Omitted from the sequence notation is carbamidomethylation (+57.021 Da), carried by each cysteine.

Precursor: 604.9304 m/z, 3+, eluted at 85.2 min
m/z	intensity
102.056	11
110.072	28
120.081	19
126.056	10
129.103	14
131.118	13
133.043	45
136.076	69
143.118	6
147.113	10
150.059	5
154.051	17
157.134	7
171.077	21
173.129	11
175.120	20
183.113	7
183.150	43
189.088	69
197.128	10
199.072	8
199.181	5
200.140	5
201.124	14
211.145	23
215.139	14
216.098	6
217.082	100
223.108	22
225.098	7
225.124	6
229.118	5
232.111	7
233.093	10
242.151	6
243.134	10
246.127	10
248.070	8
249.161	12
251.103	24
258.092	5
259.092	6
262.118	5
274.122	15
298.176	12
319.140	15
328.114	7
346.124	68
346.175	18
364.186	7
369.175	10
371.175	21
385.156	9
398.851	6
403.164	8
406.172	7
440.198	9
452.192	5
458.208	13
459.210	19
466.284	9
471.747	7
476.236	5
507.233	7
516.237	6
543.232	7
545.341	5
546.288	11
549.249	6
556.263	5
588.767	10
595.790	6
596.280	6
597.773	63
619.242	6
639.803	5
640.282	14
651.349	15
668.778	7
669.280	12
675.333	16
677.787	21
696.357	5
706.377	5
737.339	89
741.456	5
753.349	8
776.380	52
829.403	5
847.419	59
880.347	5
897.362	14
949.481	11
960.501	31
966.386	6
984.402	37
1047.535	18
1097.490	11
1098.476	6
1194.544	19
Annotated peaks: 102.056 -> Imm-E | 110.072 -> Imm-H | 133.043 -> Imm-C(cam) | 136.076 -> Imm-Y | 173.129 -> int. LS-CO | 183.113 -> int. LS-H2O | 183.150 -> int. PL-CO | 189.088 -> a2 | 199.072 -> b2-H2O | 201.124 -> int. LS | 211.145 -> int. PL | 215.139 -> int. EL-CO | 217.082 -> b2 | 225.098 -> int. HS | 225.124 -> int. EL-H2O | 243.134 -> int. EL | 246.127 -> int. LC-CO | 248.070 -> int. SC | 258.092 -> int. CP | 259.092 -> int. EE | 274.122 -> int. LC | 298.176 -> int. PLS | 319.140 -> y2 | 328.114 -> b3-H2O | 346.124 -> b3 | 369.175 -> y6++ | 371.175 -> int. LCP | 385.156 -> int. ELC-H2O | 403.164 -> int. ELC | 406.172 -> y3 | 458.208 -> int. CPLS | 459.210 -> b4 | 543.232 -> y4 | 549.249 -> y9++ | 556.263 -> int. PPHSH | 588.767 -> y10-H2O++ | 597.773 -> y10++ | 619.242 -> b5 | 640.282 -> y5 | 668.778 -> y11-H2O++ | 669.280 -> y11-H2O++ 13C | 677.787 -> y11++ | 737.339 -> y6 | 897.362 -> y7 | 966.386 -> y8-H2O | 984.402 -> y8 | 1097.490 -> y9 | 1194.544 -> y10
Plausible peptides:
  SEELCPLSCPPHSHY (confidence 0.99)
Formula: C77H113N21O26S2 | Theoretical neutral mass: 1811.7607 Da | Error: +4.8 ppm | Bonds covered: 12 of 14 | Organism: Homo sapiens | Observed mass: 1811.769 Da | Residues whose order the peaks leave open: S1-E2, H14-Y15

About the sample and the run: Taxonomy: Homo sapiens. Recorded for this sample: material: colorectal tissue, microdissected cells (FFPE); clinical group: normal mucosa. Fragmentation: HCD.